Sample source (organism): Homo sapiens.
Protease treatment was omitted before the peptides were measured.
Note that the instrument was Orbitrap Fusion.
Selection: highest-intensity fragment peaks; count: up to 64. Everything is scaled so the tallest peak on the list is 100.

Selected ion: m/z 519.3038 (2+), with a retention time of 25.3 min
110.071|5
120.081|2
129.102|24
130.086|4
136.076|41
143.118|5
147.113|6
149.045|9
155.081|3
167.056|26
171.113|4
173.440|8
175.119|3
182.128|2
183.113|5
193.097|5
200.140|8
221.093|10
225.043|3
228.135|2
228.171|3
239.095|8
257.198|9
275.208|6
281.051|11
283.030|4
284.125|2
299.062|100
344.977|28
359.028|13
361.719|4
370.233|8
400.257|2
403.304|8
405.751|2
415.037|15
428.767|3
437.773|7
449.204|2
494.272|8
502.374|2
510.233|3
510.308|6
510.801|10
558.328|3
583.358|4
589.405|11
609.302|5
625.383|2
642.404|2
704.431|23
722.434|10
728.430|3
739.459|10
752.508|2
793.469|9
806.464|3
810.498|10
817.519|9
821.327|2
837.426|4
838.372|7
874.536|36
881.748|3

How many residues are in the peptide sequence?
9 residues.

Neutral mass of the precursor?
By the relation M = (m/z − 1.00728) × 2, M is 1036.593 Da.

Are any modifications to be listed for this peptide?
No modification to report.

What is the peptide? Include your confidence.
1. YGLDSVKKK [almost certain, 99%]

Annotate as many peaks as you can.
129.102: y1-18, 130.086: y1-17, 136.076: immonium Y, 147.113: y1, 193.097: a2, 221.093: b2, 257.198: y2-18, 275.208: y2, 400.257: y7-18^2, 403.304: y3, 428.767: y8-18^2, 437.773: y8^2, 449.204: b4, 502.374: y4, 589.405: y5, 704.431: y6, 817.519: y7, 874.536: y8

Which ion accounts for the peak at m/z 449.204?
m/z 449.204 is labelled b4, which refers to the first 4 residues (YGLD), charge 1+.

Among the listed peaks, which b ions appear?
b2 and b4.

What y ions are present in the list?
y1, y2, y3, y4, y5, y6, y7 and y8.